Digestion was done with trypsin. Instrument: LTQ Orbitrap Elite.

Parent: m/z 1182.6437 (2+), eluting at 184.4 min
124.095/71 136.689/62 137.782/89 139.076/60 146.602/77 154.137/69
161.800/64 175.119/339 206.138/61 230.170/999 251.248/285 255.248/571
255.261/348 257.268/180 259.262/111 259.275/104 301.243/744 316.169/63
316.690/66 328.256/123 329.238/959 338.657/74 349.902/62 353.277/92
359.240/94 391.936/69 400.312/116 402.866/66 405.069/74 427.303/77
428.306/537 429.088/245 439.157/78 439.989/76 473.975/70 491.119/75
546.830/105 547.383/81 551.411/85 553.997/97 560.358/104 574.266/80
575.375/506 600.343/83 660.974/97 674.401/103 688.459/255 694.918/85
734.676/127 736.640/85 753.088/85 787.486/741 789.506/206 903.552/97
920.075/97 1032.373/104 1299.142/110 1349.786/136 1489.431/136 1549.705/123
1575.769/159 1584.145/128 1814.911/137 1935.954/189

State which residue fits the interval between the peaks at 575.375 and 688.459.
Subtraction gives 113.084, which matches the residue mass of leucine or isoleucine (L/I) (113.084).

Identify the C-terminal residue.
It is arginine (R).

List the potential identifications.
(+229.16)-VVFLTNSGTEANDLAMLIAR, 99%

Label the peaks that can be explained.
y1	175.119
y3	359.240
y6	674.401
y7	787.486
y15	1575.769
b1	329.238
b2	428.306
b3	575.375
b4	688.459
b5	789.506
b6	903.552
a1	301.243
a2	400.312
a3	547.383
int(LAM)	316.169
cleaved tag	230.170